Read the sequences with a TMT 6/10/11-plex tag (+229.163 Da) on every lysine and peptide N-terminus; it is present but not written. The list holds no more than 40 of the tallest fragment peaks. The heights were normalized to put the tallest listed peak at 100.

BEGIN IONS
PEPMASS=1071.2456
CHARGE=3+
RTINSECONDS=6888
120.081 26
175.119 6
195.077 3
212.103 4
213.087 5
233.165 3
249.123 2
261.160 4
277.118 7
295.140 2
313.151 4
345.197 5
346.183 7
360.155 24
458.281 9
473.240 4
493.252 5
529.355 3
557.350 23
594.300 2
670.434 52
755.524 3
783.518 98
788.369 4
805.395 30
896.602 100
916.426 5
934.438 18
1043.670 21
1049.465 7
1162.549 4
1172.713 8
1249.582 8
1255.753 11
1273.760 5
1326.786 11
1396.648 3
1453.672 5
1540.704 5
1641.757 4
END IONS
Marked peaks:
- imm(F), 120.081
- y1, 175.119
- PN internal, 212.103
- LF-CO internal, 233.165
- TF internal, 249.123
- LF internal, 261.160
- FE internal, 277.118
- PNT-H2O internal, 295.140
- PNT internal, 313.151
- b1, 345.197
- y3, 346.183
- b2, 458.281
- y4, 493.252
- a3, 529.355
- b3, 557.350
- y5, 594.300
- b4, 670.434
- a5, 755.524
- b5, 783.518
- y7-NH3, 788.369
- y7, 805.395
- b6, 896.602
- y8-H2O, 916.426
- y8, 934.438
- b7, 1043.670
- y9, 1049.465
- y10, 1162.549
- b8, 1172.713
- y11, 1249.582
- b9-H2O, 1255.753
- b9, 1273.760
- b10-H2O, 1326.786
- y12, 1396.648
- y13, 1453.672
- y14, 1540.704
- y15, 1641.757
ID: DLVLLLFETALLTSGFSLDEPNTFGNR
Chance of being right: 99%
PTMs: only the fixed ones; Precursor neutral mass: 3210.715 Da

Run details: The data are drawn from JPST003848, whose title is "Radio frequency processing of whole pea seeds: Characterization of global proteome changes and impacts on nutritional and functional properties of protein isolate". Derived from Lathyrus oleraceus subsp. oleraceus. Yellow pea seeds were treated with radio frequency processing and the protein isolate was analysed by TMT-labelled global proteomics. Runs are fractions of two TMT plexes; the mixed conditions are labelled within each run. Sample details: material: seed protein isolate. The enzyme used for digestion was trypsin. Instrument used: Q Exactive.